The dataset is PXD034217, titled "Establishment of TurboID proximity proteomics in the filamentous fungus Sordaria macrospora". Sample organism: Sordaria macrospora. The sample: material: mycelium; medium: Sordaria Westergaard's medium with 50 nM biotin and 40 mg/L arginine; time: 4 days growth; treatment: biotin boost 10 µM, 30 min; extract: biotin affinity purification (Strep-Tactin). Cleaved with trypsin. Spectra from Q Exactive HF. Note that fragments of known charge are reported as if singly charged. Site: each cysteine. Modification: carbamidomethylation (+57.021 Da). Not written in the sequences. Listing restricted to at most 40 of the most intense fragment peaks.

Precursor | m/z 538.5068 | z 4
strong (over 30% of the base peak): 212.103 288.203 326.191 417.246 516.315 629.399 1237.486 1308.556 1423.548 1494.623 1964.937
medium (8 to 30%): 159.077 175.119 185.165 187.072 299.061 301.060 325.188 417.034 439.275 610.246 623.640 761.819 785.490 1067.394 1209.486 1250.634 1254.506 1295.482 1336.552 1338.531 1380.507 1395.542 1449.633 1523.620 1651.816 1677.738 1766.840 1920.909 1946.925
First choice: unassigned
Observed mass: 2149.998 Da